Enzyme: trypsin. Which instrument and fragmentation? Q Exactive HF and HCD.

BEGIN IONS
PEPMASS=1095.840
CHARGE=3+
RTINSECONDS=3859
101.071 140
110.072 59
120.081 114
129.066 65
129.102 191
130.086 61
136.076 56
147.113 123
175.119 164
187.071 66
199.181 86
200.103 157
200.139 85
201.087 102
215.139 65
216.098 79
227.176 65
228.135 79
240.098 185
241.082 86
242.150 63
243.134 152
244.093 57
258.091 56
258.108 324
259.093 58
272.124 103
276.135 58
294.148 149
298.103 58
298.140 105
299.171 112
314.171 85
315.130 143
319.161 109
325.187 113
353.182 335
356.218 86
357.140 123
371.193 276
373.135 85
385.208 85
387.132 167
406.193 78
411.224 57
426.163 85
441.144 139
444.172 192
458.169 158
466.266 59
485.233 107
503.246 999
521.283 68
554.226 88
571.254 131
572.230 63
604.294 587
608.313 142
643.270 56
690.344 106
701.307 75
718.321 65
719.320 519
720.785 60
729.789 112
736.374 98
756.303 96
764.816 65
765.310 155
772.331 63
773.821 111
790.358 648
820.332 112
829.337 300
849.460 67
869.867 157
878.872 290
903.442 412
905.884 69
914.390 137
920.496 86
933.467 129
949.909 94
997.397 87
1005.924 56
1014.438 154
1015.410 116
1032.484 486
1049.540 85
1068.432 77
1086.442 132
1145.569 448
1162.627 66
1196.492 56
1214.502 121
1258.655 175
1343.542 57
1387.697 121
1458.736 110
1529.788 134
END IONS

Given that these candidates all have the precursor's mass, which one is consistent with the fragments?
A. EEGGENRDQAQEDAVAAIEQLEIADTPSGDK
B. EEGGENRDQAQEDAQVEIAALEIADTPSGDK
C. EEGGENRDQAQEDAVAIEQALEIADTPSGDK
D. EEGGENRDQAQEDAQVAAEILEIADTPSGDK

Candidate D: EEGGENRDQAQEDAQVAAEILEIADTPSGDK. Compare the matched b and y ions: 20 for A, 23 for B, 20 for C and 26 for D.

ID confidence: 99%
Matched peaks: Q immonium = 101.071, y1-H2O = 129.102, y1-NH3 = 130.086, y1 = 147.113, internal EG = 187.071, internal IL-CO = 199.181, internal QA = 200.103, internal QV-CO = 200.139, internal AE = 201.087, internal EI-CO = 215.139, internal EN-CO = 216.098, internal IL = 227.176, internal QV = 228.135, internal QE-H2O = 240.098, b2-H2O = 241.082, internal VAA = 242.150, internal EI = 243.134, internal EN = 244.093, internal QE = 258.108, b2 = 259.093, internal AAE = 272.124, b3-H2O = 298.103, internal AQV = 299.171, internal AEI = 314.171, internal DQA = 315.130, y3 = 319.161, internal EIL = 356.218, internal PSGD = 357.140, internal VAAE = 371.193, b4 = 373.135, internal AAEI = 385.208, y4 = 406.193, internal AQED = 444.172, y5-H2O = 485.233, y5 = 503.246, y6 = 604.294, y7-H2O = 701.307, y7 = 719.320, b13-H2O^2+ = 720.785, b13^2+ = 729.789, b14-H2O^2+ = 756.303, b14^2+ = 765.310, y8 = 790.358, b15-H2O^2+ = 820.332, b15^2+ = 829.337, b16-H2O^2+ = 869.867, b16^2+ = 878.872, y9 = 903.442, b17-NH3^2+ = 905.884, b17^2+ = 914.390, b18^2+ = 949.909, b9-H2O = 997.397, b19-NH3^2+ = 1005.924, b19^2+ = 1014.438, b9 = 1015.410, y10 = 1032.484, b10-H2O = 1068.432, b10 = 1086.442, y11 = 1145.569, b11-H2O = 1196.492, b11 = 1214.502, y12 = 1258.655, b12 = 1343.542, y13 = 1387.697, y14 = 1458.736